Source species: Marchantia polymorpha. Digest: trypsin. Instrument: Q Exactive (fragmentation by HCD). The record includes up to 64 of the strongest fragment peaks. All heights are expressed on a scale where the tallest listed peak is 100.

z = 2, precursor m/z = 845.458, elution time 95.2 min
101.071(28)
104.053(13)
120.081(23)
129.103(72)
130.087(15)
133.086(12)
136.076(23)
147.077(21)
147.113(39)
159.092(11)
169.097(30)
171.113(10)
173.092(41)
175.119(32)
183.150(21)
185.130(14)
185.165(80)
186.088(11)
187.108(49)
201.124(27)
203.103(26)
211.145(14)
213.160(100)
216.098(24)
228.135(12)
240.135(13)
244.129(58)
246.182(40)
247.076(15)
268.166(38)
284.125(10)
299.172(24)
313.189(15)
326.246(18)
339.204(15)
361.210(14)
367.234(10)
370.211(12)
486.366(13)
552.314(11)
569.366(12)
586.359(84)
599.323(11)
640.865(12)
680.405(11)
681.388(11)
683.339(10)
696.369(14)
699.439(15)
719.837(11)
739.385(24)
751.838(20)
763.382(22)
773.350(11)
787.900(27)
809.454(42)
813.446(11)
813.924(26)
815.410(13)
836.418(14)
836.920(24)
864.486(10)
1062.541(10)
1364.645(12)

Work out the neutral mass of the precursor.
In daltons, 1688.901, from (m/z − 1.00728) × 2.

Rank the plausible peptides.
  VILSSQTM(ox)DIPKDVK (99%)

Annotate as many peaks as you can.
147.11 y1 | 246.18 y2 | 361.21 y3 | 586.36 y5 | 699.44 y6 | 1062.54 y9 | 739.39 y13^2 | 213.16 b2 | 326.25 b3 | 129.10 y1-H2O | 130.09 y1-NH3 | 185.17 a2 | 101.07 imm Q | 104.05 imm M

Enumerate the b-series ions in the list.
b2 and b3.

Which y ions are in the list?
y1, y2, y3, y5, y6, y9 and y13.